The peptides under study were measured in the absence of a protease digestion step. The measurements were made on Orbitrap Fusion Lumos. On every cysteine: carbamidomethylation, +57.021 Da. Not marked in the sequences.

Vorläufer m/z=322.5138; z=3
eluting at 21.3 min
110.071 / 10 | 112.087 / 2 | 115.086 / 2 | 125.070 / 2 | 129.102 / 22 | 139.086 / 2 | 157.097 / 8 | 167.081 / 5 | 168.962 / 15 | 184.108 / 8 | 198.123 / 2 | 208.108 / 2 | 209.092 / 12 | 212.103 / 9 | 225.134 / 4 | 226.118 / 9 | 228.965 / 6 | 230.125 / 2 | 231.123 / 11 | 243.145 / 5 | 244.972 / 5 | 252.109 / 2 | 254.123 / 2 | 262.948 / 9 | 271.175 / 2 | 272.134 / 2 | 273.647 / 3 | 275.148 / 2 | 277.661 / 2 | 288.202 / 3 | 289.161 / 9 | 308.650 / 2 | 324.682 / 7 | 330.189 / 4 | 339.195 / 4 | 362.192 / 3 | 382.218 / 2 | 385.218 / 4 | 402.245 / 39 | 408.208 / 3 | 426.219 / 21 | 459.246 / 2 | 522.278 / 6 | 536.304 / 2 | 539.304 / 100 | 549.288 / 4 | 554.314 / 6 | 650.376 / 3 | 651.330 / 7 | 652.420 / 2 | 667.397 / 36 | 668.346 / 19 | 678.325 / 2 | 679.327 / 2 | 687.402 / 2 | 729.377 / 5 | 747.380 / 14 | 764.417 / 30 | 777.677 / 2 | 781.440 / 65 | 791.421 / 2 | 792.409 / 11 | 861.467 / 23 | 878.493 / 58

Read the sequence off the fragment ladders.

Precursor (3+) at m/z 322.5138: neutral mass 964.520 Da.

y series | from C-terminus | start H2O + H+ (19.018):
y2 288.202: +269.184 = a gap (could be L/I + R, in either order)
y3 402.245: +114.043 = N
y4 539.304: +137.059 = H
y5 667.397: +128.093 = K
y6 781.440: +114.043 = N
y7 878.493: +97.053 = P
Between the last y ion and the whole peptide (MH+): 87.03 = S

That gives SPNKHN<gap 269.184>; these steps do not settle the rest.

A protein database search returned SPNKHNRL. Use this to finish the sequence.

269.184 Da is RL, whose residues add up to 269.185.
Whole peptide: calculated 964.520 Da, measured 964.520.

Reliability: confident
Peak identities: 539.304 = y4, 781.440 = y6, 878.493 = y7, 402.245 = y3, 667.397 = y5, 764.417 = y6-NH3, 861.467 = y7-NH3, 110.071 = H immonium, 212.103 = int PN, 184.108 = int PN-CO, 157.097 = a2, 522.278 = y4-NH3, 243.145 = int NK, 167.081 = b2-H2O, 385.218 = y3-NH3, 288.202 = y2, 650.376 = y5-NH3, 408.208 = int HNR, 678.325 = b6, 536.304 = int KHNR, 252.109 = int HN, 271.175 = y2-NH3, 112.087 = R-NH3 immonium